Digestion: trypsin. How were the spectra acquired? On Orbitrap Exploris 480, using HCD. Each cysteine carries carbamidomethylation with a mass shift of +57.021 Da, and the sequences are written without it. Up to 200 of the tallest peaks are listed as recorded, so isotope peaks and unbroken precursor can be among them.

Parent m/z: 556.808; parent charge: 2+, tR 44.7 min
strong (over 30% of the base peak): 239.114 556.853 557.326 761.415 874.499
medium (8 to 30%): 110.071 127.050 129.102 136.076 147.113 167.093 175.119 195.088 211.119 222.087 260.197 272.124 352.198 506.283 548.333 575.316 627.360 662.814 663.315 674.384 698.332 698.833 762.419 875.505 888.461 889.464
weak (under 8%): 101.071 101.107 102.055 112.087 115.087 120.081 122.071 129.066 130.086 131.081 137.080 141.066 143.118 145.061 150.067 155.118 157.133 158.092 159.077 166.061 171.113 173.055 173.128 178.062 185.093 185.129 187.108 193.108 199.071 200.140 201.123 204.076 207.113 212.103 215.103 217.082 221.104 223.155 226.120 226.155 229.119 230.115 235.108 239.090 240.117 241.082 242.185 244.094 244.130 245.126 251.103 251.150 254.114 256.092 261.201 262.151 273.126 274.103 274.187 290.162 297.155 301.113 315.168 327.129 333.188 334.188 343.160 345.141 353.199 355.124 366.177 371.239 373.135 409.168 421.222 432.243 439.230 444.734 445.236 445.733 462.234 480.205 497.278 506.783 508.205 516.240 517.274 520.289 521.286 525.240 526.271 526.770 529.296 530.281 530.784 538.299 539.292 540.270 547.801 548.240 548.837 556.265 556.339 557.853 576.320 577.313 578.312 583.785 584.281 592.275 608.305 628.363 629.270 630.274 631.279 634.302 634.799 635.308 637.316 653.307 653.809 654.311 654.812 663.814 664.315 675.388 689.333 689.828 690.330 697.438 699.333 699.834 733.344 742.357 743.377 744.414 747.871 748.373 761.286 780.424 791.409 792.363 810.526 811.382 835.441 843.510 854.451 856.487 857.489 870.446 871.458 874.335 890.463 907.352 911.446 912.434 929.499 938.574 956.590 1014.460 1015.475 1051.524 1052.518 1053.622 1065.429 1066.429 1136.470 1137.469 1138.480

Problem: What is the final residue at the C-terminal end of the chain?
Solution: Residue: arginine (R).

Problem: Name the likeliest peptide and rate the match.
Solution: THLSVLEASR
Assignment confidence: almost certain, 99%

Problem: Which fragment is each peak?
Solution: 874.499 is y8, 239.114 is b2, 761.415 is y7, 875.505 is y8 13C, 352.198 is b3, 506.283 is y9 2+, 762.419 is y7 13C, 110.071 is imm. H, 575.316 is y5, 674.384 is y6, 211.119 is a2, 175.119 is y1, 173.128 is int(LS-CO), 506.783 is y9 2+ 13C, 333.188 is y3, 547.801 is precursor-H2O 2+, 240.117 is b2 13C, 251.150 is int(HL), 187.108 is int(SV), 462.234 is y4, 439.230 is b4, 221.104 is b2-H2O, 353.199 is b3 13C, 856.487 is y8-H2O, 201.123 is int(LS), 223.155 is int(HL-CO), 334.188 is y3 13C, 158.092 is y1-NH3, 141.066 is int(AS-H2O), 520.289 is b5-H2O, 421.222 is b4-H2O, 159.077 is int(AS), 576.320 is y5 13C, 675.388 is y6 13C, 102.055 is imm. E, 538.299 is b5, 497.278 is y9-H2O 2+, 780.424 is b7, 857.489 is y8-H2O 13C, 112.087 is imm. R-NH3, 245.126 is y2-NH3, 262.151 is y2, 131.081 is int(AS-CO)
Likely co-fragmented peptide: GDVAGTDYPKACGDLK (3+, m/z 556.26): 147.113 is y1, 173.055 is b2, 260.197 is y2, 272.124 is b3, 343.160 is b4, 432.243 is y4, 592.275 is y5, 663.315 is y6, 791.409 is y7, 888.461 is y8, 1051.524 is y9